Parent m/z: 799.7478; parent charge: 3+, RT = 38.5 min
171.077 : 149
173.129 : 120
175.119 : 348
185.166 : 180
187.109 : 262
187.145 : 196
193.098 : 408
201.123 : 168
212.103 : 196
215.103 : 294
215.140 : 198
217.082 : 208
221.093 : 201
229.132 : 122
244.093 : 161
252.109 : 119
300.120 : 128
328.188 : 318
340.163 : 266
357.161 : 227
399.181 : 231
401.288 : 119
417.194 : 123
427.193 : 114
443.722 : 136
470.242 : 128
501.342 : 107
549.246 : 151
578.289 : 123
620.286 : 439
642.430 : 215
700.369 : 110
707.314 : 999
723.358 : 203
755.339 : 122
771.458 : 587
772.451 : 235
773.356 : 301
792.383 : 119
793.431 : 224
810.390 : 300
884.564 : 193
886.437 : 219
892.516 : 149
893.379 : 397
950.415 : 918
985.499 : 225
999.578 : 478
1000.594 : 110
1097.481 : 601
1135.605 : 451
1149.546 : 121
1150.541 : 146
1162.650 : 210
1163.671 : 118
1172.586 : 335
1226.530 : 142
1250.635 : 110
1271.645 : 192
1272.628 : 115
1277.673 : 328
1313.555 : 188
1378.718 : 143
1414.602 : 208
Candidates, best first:
1. HNFPNISPNQINEVYEQIIK (fairly high, 90%)
Calculated monoisotopic mass: 2396.2125 Da
Intensity explained: 14%
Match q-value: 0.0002
Observed mass: 2396.222 Da
Order not fixed by the main ion series: H1-N2, P4-I6, P8-Q10, N12-E13, V14-E16, I18-K20
Assigned peaks:
- y3²⁺, 187.145
- b2, 252.109
- b3, 399.181
- y4, 501.342
- b6, 723.358
- b7-H2O, 792.383
- b7, 810.390
- y7, 892.516
- y9, 1135.605
- b10, 1149.546
- b10 iso1, 1150.541
Likely interfering peptide: ITDSPC(cam)VLVTSEFGWSANMER/3 at m/z 800.37, with y1 175.119, b2 215.140, y4 549.246, y5 620.286, y6 707.314, b7 773.356, b8 886.437, y8 950.415, b9 985.499, y9 1097.481, y10 1226.530, y11 1313.555, y12 1414.602

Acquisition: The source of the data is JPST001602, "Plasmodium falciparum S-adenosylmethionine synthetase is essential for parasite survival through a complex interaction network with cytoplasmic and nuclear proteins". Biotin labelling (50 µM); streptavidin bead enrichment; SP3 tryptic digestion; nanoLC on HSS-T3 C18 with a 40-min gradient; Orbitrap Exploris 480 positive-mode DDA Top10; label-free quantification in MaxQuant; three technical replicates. Recorded for this sample: organism: Plasmodium falciparum; strain: NF54; extract: streptavidin pull-down of biotinylated proteins; method: nanoLC-MS/MS Orbitrap Exploris 480 DDA positive mode. Proteins were cut into peptides with trypsin. Acquired with HCD fragmentation.